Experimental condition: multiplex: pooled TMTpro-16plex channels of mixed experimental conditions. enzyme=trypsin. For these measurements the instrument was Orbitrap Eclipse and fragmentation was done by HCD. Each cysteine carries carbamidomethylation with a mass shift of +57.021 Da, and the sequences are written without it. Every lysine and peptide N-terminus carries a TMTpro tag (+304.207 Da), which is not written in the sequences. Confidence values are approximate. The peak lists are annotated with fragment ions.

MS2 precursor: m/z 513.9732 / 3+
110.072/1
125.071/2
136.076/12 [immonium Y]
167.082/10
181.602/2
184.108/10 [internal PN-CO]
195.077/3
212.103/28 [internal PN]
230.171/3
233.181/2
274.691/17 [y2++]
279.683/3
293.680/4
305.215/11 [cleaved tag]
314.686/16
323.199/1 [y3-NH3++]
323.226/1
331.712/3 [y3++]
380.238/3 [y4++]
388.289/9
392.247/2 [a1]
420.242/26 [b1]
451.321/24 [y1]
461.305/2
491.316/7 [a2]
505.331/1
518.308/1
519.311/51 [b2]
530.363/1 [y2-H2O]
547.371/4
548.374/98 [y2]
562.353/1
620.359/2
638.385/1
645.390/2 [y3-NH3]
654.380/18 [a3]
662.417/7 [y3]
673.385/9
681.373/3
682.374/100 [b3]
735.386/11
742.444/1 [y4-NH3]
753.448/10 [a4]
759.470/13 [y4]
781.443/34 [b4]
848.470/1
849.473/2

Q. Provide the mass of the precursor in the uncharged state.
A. 1538.898 Da, the result of (m/z minus 1.00728) times 3.

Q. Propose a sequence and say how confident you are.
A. DVYVPNPK
How sure: confident

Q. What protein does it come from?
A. Large ribosomal subunit protein bL27m (Mrpl27, Q99N92), residues 102 to 109.

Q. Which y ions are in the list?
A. y1, y2, y3 and y4.

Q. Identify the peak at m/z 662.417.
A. m/z 662.417 is identified as y3, representing the last 3 residues (NPK), charge 1+.